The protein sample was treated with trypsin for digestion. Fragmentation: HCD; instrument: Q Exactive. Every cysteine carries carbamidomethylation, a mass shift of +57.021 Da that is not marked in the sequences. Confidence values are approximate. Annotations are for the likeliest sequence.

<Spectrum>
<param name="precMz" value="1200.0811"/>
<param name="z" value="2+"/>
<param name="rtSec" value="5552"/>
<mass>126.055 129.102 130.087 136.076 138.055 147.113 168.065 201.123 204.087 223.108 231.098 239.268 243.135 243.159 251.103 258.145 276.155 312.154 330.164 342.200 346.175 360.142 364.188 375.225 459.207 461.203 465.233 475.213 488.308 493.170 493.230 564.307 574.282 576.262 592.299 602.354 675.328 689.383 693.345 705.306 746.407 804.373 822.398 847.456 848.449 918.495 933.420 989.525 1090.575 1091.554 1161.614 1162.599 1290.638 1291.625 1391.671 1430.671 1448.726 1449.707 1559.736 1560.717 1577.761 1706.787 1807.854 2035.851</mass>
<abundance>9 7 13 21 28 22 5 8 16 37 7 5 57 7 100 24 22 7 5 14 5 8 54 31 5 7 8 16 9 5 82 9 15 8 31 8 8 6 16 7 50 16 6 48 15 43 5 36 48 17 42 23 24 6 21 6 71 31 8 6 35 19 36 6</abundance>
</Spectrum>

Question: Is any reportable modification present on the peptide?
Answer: No, nothing to report.

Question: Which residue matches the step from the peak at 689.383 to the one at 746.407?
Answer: The spacing comes out at 57.024. That corresponds to glycine (G), residue mass 57.021.

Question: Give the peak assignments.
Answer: y1 +K (147.11), y2 +E (276.16), y3 +V (375.23), y4 +I (488.31), y5 +N (602.35), y6 +S (689.38), y7 +G (746.41), y8 +T (847.46), y9 +A (918.50), y10 +A (989.53), y11 +T (1090.58), y12 +A (1161.61), y13 +E (1290.64), y15 +GT (1448.73), y16 +E (1577.76), y17 +E (1706.79), y18 +T (1807.85), b2 +SY (251.10), b3 +I (364.19), b4 +E (493.23), b5 +V (592.30), b6 +T (693.35), b7 +E (822.40), y1-H2O (129.10), y1-NH3 (130.09), y2-H2O (258.15), y16-H2O (1559.74), b3-H2O (346.18), b4-H2O (475.21), b5-H2O (574.28), b6-H2O (675.33), b7-H2O (804.37), b8-H2O (933.42), a2 (223.11), a4 (465.23), a5 (564.31), internal-VT (201.12), internal-TE (231.10), internal-IE (243.14), internal-EVT-H2O (312.15), internal-EVT (330.16), internal-IEV (342.20), internal-TEE (360.14), internal-EVTE (459.21), immonium Y (136.08)

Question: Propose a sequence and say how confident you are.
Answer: SYIEVTEEGTEATAATGSNIVEK
Confidence in the match: almost certain

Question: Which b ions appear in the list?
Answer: b2, b3, b4, b5, b6 and b7.

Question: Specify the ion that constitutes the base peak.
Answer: At m/z 251.103: b2, corresponding to the first 2 residues (SY), charge 1+.